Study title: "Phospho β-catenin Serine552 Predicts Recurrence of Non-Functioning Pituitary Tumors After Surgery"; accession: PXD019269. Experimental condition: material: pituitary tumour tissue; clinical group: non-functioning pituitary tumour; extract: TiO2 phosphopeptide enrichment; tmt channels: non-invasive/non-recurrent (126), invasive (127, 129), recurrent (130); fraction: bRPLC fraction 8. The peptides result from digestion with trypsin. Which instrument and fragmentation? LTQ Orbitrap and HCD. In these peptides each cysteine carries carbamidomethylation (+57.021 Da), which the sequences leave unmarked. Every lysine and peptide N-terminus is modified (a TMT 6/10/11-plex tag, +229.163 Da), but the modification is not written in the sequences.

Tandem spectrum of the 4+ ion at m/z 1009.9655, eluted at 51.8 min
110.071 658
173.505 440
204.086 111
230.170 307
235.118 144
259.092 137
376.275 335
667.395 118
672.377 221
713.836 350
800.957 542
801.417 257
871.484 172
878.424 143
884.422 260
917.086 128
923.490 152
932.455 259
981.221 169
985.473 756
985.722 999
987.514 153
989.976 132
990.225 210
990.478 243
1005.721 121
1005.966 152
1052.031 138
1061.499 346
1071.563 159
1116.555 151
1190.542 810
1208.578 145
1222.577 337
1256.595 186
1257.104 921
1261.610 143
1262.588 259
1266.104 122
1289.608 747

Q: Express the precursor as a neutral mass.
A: It is 4035.833 Da, since (m/z − 1.00728) × 4 gives that value.

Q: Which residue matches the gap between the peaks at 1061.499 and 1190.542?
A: Gap: 129.043 | Match: glutamate (E) | Residue mass: 129.043

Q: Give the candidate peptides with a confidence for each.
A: AELEEMEEVHPS(ph)DEEEEDATKAEGFYQK (firm)

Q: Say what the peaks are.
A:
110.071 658 imm. H
173.505 440 ?
204.086 111 ?
230.170 307 cleaved tag
235.118 144 HP internal
259.092 137 EE internal
376.275 335 y1
667.395 118 y3
672.377 221 b4
713.836 350 b10(2+)
800.957 542 y10(2+)
801.417 257 b5
871.484 172 y5
878.424 143 ?
884.422 260 ?
917.086 128 ?
923.490 152 ?
932.455 259 b6
981.221 169 ?
985.473 756 precursor-H3PO4(4+)
985.722 999 precursor-H3PO4(4+) isotope
987.514 153 y13(2+)
989.976 132 ?
990.225 210 ?
990.478 243 ?
1005.721 121 ?
1005.966 152 ?
1052.031 138 y14(2+)
1061.499 346 b7
1071.563 159 y7
1116.555 151 y15(2+)
1190.542 810 b8
1208.578 145 y17-H3PO4(2+)
1222.577 337 ?
1256.595 186 ?
1257.104 921 y18-H3PO4(2+)
1261.610 143 a9
1262.588 259 ?
1266.104 122 ?
1289.608 747 b9

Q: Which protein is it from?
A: Microtubule-associated protein 1A (MAP1A, P78559), residues 656 to 683.